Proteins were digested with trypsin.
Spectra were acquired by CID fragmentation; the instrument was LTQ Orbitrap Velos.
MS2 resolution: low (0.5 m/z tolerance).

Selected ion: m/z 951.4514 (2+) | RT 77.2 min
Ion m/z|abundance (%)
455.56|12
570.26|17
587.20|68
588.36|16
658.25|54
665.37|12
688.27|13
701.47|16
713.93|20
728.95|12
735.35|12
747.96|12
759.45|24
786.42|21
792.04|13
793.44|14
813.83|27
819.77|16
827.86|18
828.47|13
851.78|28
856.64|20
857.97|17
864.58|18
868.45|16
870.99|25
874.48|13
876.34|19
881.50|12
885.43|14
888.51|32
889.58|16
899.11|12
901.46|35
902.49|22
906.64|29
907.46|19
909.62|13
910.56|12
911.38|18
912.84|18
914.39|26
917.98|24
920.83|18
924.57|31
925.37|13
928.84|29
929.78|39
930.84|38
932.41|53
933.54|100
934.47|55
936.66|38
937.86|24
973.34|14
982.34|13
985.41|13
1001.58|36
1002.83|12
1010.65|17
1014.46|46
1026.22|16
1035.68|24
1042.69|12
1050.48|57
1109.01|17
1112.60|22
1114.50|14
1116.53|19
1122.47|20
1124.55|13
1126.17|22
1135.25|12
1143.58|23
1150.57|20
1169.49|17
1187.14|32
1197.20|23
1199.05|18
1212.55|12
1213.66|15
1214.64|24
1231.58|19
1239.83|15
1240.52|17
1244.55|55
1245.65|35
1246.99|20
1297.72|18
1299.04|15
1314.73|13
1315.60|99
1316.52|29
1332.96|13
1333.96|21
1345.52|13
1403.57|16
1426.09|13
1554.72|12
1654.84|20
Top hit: IWM(ox)LQAELDQAPEIDN
Estimated confidence: very high, 98%
Could also be: none in contention
PTMs: oxidation on M3
Monoisotopic mass: 1900.8877 Da
Error: +0.3 ppm
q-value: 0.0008
Precursor neutral mass: 1900.888 Da
Stretches of unproven order: I1-Q5, P12-I14, D15-N16
Labelled peaks: y5-NH3+ (570.26); y5+ (587.20); y5+ M+1 (588.36); y6+ (658.25); b5+ (688.27); b6+ (759.45); y7+ (786.42); b7+ (888.51); b7+ M+1 (889.58); y8+ (901.46); y8+ M+1 (902.49); b8+ (1001.58); y9+ (1014.46); b9+ (1116.53); y10+ (1143.58); y11+ (1214.64); b10+ (1244.55); b10+ M+1 (1245.65); b11+ (1315.60); b11+ M+1 (1316.52); b14+ (1654.84)